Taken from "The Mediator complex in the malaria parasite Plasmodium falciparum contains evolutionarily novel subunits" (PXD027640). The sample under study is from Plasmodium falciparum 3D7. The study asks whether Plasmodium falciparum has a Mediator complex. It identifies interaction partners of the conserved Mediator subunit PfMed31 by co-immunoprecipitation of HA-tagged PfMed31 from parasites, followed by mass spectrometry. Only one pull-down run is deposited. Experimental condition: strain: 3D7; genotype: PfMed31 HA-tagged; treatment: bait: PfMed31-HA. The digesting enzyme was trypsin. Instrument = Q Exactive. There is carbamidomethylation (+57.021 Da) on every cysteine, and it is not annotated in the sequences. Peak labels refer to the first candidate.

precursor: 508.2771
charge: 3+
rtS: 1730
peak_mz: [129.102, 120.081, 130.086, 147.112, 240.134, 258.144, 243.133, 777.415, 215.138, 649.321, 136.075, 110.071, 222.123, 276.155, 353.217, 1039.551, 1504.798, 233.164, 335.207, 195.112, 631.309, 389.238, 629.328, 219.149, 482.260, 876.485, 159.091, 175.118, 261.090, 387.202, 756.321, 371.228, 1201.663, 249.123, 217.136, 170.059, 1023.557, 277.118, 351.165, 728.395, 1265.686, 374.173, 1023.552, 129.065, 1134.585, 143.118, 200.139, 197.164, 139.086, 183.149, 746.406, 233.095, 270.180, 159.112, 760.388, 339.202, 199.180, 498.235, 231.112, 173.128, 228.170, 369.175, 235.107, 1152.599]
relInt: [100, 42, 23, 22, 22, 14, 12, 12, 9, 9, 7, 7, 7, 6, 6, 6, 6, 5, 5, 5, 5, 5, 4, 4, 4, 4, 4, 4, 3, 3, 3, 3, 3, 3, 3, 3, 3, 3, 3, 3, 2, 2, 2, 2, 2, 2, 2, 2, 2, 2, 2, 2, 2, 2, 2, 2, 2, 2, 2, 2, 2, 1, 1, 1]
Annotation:
* 147.112 = y1 +K
* 276.155 = y2 +E
* 389.238 = y3 +L
* 649.321 = y5 +EM
* 777.415 = y6 +K
* 876.485 = y7 +V
* 1023.557 = y8 +F
* 1152.599 = y9 +E
* 1265.686 = y10 +L
* 258.144 = b2 +EK
* 371.228 = b3 +L
* 746.406 = b6 +EFV
* 1134.585 = b9 +KEM
* 129.102 = y1-H2O
* 130.086 = y1-NH3
* 631.309 = y5-H2O
* 760.388 = y6-NH3
* 240.134 = b2-H2O
* 353.217 = b3-H2O
* 482.260 = b4-H2O
* 629.328 = b5-H2O
* 728.395 = b6-H2O
* 215.138 = internal-LE-CO
* 228.170 = internal-VK
* 233.095 = internal-EM-CO
* 243.133 = internal-LE
* 249.123 = internal-EF-CO
* 261.090 = internal-EM
* 277.118 = internal-EF
* 374.173 = internal-EML
* 120.081 = Imm-F
Proposed peptides:
* EKLEFVKEMLEK - secure, 99%
Formula: C69H115N15O21S | Matched intensity: 76% | Bonds covered: 9 of 11 | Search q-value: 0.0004 | Protein: 60S ribosomal protein L3 (PF3D7_1027800, Q8IJC6) | Protein positions: 187-198 | Neutral mass: 1521.809 Da | Order taken from the database: E1-K2, E8-M9